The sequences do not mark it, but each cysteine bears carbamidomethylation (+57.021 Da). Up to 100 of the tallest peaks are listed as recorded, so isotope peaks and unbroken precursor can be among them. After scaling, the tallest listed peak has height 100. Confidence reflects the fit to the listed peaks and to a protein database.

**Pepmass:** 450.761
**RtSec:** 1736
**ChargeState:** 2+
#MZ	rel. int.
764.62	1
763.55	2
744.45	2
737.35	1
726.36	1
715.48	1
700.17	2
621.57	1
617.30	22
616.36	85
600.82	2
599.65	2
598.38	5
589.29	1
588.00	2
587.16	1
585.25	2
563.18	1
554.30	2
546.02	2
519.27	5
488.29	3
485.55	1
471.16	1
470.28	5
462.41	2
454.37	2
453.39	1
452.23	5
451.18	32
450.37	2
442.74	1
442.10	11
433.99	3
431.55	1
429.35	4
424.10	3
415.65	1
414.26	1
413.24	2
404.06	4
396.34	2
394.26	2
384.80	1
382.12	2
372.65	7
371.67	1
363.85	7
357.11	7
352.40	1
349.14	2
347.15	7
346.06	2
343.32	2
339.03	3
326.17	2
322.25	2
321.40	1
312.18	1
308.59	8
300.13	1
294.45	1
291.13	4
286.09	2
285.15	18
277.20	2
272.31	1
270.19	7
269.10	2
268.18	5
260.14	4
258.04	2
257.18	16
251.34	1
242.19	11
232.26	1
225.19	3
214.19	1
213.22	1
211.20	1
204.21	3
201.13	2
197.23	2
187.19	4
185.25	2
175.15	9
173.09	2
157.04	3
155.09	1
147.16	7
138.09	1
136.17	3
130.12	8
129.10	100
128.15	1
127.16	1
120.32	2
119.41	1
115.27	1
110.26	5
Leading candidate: QRRIDGR
Probability: 75%
Neutral mass: 899.507 Da
Peak identities:
  157.04 y1-H2O
  175.15 y1
  257.18 a2
  268.18 b2-NH3
  285.15 b2
  347.15 y3
  424.10 b3-NH3
  598.38 y5-H2O
  616.36 y5
  617.30 y5+i

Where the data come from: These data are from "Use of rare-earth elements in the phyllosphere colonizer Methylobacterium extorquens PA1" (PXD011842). Source species: Methylorubrum extorquens PA1. Conditions of this sample: strain: PA1; material: bacterial cells. Proteolysis was carried out with trypsin. Spectra were recorded on Orbitrap Fusion using HCD fragmentation. Fragment masses are of low resolution, good to about 0.5 m/z.